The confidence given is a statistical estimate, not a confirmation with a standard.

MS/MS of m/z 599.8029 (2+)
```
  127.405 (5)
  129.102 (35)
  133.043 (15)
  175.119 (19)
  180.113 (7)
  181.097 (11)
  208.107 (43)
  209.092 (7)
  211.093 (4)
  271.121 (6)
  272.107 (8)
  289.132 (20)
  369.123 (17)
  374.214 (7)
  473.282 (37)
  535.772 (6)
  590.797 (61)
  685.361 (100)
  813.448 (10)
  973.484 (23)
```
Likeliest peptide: QPC(+57.02)KPDVAQR 99%
PTMs: carbamidomethylation on C3; Matched intensity: 83%; Protein: Cys-tRNA(Pro)/Cys-tRNA(Cys) deacylase (Rmet_0518, Q1LR22); Species: Cupriavidus metallidurans; Measured neutral mass: 1197.591 Da; Termini: one end was not made by the enzyme
Explained peaks: 685.36 [y6], 590.80 [prec-H2O 2+], 208.11 [b2-H2O], 473.28 [y4], 973.48 [y8], 289.13 [internal C(+57.02)K], 175.12 [y1], 369.12 [b3-NH3], 133.04 [imm(C(cam))], 813.45 [y7], 374.21 [y3], 209.09 [b2-NH3], 535.77 [y9 2+]

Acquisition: The sample analysed here came from Cupriavidus metallidurans CH34. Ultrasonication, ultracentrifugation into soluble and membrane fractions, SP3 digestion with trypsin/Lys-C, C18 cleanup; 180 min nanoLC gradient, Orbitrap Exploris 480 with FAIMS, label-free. The protease used was trypsin. The spectra come from Orbitrap Exploris 480, and fragmentation was by HCD.